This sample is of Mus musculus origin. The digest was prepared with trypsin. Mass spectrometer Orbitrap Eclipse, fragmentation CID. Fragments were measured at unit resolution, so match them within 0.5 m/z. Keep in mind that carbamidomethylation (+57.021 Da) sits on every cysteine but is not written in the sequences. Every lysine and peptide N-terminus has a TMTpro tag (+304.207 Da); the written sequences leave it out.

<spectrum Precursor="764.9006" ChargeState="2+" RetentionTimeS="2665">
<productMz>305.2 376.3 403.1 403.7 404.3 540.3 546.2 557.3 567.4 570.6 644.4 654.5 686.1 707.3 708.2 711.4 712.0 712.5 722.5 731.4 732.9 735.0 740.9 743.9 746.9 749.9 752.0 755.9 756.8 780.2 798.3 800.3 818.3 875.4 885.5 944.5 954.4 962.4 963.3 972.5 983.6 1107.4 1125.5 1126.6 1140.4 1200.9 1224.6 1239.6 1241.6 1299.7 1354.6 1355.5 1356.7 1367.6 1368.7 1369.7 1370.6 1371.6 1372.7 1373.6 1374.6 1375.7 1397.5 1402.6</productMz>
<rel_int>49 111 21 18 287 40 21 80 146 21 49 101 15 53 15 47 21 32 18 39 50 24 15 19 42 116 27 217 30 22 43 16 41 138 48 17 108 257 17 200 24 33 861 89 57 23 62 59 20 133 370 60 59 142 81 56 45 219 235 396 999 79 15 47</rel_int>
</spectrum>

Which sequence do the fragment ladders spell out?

A neutral mass of 1527.787 Da follows from the precursor at m/z 764.9006 with charge 2+.

Here is the y series, read from the C-terminus and starting from water plus a proton (19.018):
y 557.3: +538.3 = a gap that this step does not resolve
y 644.4: +87.1 = S
y 731.4: +87.0 = S
y 818.3: +86.9 = S
y 875.4: +57.1 = G
y 962.4: +87.0 = S
y 1125.5: +163.1 = Y
Last y -> MH+ (whole peptide): 403.3 = V with the terminal +304.21

Take a proton (1.007) as the start and read the b series from the N-terminus:
b1 404.3: +403.3 = V with the terminal +304.21
b2 567.4: +163.1 = Y
b3 654.5: +87.1 = S
b4 711.4: +56.9 = G
b5 798.3: +86.9 = S
b6 885.5: +87.2 = S
b7 972.5: +87.0 = S
b 1239.6: +267.1 = a gap that this step does not resolve
b 1354.6: +115.0 = D
From the last b ion to the whole peptide (MH+ - H2O): 156.2 = R

Result: VYSGSSS<gap 267.1>DR, incomplete where a mass is shown.

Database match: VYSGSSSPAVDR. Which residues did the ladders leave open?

267.1 = PAV (calculated 267.158)
Total: 1527.785 Da calculated, 1527.787 Da from the precursor.

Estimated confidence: secure, 99%
Ions assigned: a1 376.3, b1 404.3, y5-NH3 540.3, y5 557.3, b2 567.4, y6 644.4, b3 654.5, b4 711.4, y7 731.4, p-H2O(2+) 755.9, b5 798.3, y8-H2O 800.3, y8 818.3, y9 875.4, b6 885.5, b7-H2O 954.4, y10 962.4, y10 M+1 963.3, b7 972.5, y11-H2O 1107.4, y11 1125.5, y11 M+1 1126.6, b10 1239.6, b11 1354.6, b11 M+1 1355.5